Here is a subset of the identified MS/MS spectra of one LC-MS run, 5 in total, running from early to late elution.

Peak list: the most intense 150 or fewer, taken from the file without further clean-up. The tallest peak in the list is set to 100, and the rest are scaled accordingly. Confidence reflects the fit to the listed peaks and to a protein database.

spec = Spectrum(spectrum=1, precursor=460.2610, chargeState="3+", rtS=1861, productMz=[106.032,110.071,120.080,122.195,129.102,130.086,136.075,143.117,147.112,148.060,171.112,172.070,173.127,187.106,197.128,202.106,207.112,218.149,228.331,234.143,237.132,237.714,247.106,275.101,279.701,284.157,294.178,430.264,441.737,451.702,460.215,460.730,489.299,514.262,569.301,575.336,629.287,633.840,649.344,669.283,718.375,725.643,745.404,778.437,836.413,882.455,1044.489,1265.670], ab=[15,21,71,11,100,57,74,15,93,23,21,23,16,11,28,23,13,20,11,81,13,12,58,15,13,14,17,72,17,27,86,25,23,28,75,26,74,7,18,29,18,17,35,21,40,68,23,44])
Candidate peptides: {"IGNLVHESVPVSK": "95%"}
Molecular formula: C61H103N17O19
Precursor error: -0.3 ppm
Matched intensity: 39%
Bonds covered: 7 of 12
Marked peaks: 147.11 y1 +K, 234.14 y2 +S, 430.26 y4 +PV, 745.40 y7 +ESV, 882.46 y8 +H, 441.74 y8^2, 1265.67 y12, 171.11 b2 +IG, 129.10 y1-H2O, 130.09 y1-NH3, 143.12 a2, 284.16 int(SVP), 110.07 immonium H

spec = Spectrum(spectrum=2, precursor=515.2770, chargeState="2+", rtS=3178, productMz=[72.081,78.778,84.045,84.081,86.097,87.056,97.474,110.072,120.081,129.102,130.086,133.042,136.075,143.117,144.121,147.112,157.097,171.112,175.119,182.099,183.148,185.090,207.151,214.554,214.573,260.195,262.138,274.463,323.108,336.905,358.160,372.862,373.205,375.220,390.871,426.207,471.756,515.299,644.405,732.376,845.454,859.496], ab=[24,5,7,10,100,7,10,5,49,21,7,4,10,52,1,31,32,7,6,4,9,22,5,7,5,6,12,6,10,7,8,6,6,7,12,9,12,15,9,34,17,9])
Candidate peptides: {"SPIDEIIDK": "95%"}
Molecular formula: C45H76N10O17
Precursor error: +0.4 ppm
Matched intensity: 51%
Bonds covered: 6 of 8
Marked peaks: 147.11 y1 +K, 262.14 y2 +D, 375.22 y3 +I, 732.38 y6 +DEI, 845.45 y7 +I, 471.76 y8^2 +P, 185.09 b2 +SP, 129.10 y1-H2O, 130.09 y1-NH3, 157.10 a2, 358.16 int(IDE), 84.05 immonium E-H2O, 84.08 immonium K-NH3, 86.10 immonium L/I

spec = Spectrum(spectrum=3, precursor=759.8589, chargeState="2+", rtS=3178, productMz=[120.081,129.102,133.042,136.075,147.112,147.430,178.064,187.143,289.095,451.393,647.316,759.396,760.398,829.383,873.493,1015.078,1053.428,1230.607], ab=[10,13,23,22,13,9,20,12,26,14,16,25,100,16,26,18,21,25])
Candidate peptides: {"C[+57.0215]QNNEIIEELEK": "90%"}
Molecular formula: C62H103N17O25S
Precursor error: +0.0 ppm
Matched intensity: 35%
Bonds covered: 4 of 11
Marked peaks: 147.11 y1 +K, 647.32 y5, 873.49 y7 +II, 1230.61 y10 +NNE, 289.10 b2 +C[+57.0215]Q, 129.10 y1-H2O, 133.04 a1

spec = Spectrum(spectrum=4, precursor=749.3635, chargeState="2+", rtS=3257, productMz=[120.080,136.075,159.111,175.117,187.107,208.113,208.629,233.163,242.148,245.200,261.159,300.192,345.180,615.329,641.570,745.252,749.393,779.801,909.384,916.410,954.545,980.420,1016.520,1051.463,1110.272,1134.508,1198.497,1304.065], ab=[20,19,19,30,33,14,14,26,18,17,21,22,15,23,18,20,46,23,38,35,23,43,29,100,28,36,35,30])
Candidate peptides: {"SVIFAASEM[+15.9949]QGWR": "90%"}
Molecular formula: C66H100N18O20S
Precursor error: +2.8 ppm
Matched intensity: 44%
Bonds covered: 6 of 12
Marked peaks: 175.12 y1 +R, 909.38 y7, 980.42 y8 +A, 1051.46 y9 +A, 187.11 b2 +SV, 300.19 b3 +I, 159.11 a2, 233.16 int(IF-CO), 261.16 int(IF), 120.08 immonium F

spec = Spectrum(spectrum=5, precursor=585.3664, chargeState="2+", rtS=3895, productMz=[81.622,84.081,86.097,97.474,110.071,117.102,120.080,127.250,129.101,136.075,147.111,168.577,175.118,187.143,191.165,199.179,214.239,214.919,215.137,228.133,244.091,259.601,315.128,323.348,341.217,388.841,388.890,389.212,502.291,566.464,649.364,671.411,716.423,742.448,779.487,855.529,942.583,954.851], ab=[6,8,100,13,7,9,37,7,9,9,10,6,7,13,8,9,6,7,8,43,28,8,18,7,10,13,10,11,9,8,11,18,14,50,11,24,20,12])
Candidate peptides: {"VQILTILANGK": "90%"}
Molecular formula: C53H96N14O15
Precursor error: +0.2 ppm
Matched intensity: 39%
Bonds covered: 6 of 10
Marked peaks: 147.11 y1 +K, 389.21 y4 +ANG, 502.29 y5 +L, 716.42 y7 +TI, 942.58 y9 +IL, 228.13 b2 +VQ, 341.22 b3 +I, 129.10 y1-H2O, 84.08 immonium K-NH3, 86.10 immonium L/I

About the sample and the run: This one is from Paramecium tetraurelia. The study asks how the Paramecium PiggyMac (Pgm) domesticated transposase and its PgmL partners are targeted during programmed DNA elimination. Proximity labelling proteomes of Pgm and PgmL4a revealed condensin I subunits, and immunoprecipitations of a developmental condensin tested its physical links to the cleavage machinery. Protease for the digest: trypsin. Spectra were acquired on timsTOF Pro 2.